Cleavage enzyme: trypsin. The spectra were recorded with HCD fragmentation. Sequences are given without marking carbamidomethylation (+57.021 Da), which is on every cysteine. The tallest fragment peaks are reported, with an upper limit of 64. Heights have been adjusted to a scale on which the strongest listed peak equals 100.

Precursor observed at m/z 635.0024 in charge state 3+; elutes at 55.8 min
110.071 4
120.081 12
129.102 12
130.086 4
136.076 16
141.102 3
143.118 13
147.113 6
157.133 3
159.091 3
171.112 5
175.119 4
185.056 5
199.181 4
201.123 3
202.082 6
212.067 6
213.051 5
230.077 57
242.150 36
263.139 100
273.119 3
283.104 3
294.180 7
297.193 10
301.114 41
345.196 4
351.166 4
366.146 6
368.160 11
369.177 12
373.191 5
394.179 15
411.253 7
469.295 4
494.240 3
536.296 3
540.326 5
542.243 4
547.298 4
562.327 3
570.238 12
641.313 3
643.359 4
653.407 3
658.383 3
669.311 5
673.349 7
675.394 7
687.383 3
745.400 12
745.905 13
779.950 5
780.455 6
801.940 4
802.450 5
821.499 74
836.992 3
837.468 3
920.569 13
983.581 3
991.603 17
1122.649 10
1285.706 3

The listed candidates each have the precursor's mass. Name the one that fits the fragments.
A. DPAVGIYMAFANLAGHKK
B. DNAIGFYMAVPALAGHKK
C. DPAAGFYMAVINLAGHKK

B = DNAIGFYMAVPALAGHKK.

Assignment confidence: very strong, 99%
Fragment ions: 147.113 [y1]; 540.326 [y5]; 653.407 [y6]; 821.499 [y8]; 411.253 [y8 2+]; 920.569 [y9]; 991.603 [y10]; 1122.649 [y11]; 1285.706 [y12]; 643.359 [y12 2+]; 745.400 [y14 2+]; 801.940 [y15 2+]; 837.468 [y16 2+]; 230.077 [b2]; 301.114 [b3]; 129.102 [y1-H2O]; 130.086 [y1-NH3]; 212.067 [b2-H2O]; 213.051 [b2-NH3]; 283.104 [b3-H2O]; 202.082 [a2]; 273.119 [a3]; 143.118 [internal IG-CO]; 171.112 [internal IG]; 242.150 [internal AIG]; 366.146 [internal YMA]; 368.160 [internal GFY]; 547.298 [internal PALAGH]; 110.071 [imm H]; 120.081 [imm F]; 136.076 [imm Y]; 745.905 [y14 2+ isotope]